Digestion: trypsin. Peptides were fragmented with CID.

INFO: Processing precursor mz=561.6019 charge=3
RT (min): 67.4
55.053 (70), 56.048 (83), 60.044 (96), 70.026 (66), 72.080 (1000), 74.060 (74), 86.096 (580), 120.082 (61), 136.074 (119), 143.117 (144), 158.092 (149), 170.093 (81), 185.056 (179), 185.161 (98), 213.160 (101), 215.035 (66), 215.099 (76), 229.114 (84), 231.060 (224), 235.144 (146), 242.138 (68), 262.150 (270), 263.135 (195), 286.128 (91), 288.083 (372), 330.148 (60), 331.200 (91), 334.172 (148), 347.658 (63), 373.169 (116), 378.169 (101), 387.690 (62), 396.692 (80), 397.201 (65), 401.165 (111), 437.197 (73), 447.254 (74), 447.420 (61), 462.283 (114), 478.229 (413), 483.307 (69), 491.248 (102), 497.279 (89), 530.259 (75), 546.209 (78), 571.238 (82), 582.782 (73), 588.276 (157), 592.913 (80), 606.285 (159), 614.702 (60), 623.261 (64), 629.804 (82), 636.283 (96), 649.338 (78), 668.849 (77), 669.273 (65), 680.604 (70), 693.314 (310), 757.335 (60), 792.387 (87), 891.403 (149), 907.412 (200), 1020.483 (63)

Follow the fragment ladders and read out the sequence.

The 3+ precursor ion, m/z 561.6019, has neutral mass 1681.784 Da.

Reading the y ions from the C-terminus, with water plus a proton (19.018) as the start:
y2 262.150: +243.132 = possibly D + K, or R + S (order not shown)
y4 478.229: +216.079 = possibly D + T, or E + S (order not shown)
y5 606.285: +128.056 = Q
y6 693.314: +87.029 = S
y7 792.387: +99.073 = V
y8 907.412: +115.025 = D
y9 1020.483: +113.071 = L/I
Intact peptide (MH+) less the final y ion: 662.31 = residues left unassigned

Take a proton (1.007) as the start and read the b series from the N-terminus:
b2 231.060: +230.053 = a mass that would fit D + D
b3 288.083: +57.023 = G
b4 401.165: +113.082 = L/I
b? 891.403: +490.238 = residues left unassigned

Between the cleavages of b 401.165 and y 1020.483, by the precursor mass: 262.15 = possibly V + Y (order not shown)

The steps fix {230.053}GL{262.15}LDVSQ{216.079}{243.132}, where a mass stands for residues that they leave open. Mass does not tell L from I, so L stands for either.

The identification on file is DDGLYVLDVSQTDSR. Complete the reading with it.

DD accounts for the 230.053 gap (calc. 230.054).
YV accounts for the 262.15 gap (calc. 262.132).
TD accounts for the 216.079 gap (calc. 216.075).
SR accounts for the 243.132 gap (calc. 243.133).
Its calculated mass is 1681.780 Da, and the precursor gives 1681.784.

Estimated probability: 99%
Peak labels: y2 at 262.150; y4 at 478.229; y5 at 606.285; y6 at 693.314; y7 at 792.387; y7 2+ at 396.692; y8 at 907.412; y9 at 1020.483; b2 at 231.060; b3 at 288.083; b4 at 401.165; b8 at 891.403; y1-NH3 at 158.092; y5-H2O at 588.276; y7-H2O 2+ at 387.690; b5-H2O at 546.209; a4 at 373.169; VL internal at 213.160; GLY internal at 334.172; YVLD internal at 491.248; S immonium at 60.044; V immonium at 72.080; T immonium at 74.060; L/I immonium at 86.096; Y immonium at 136.074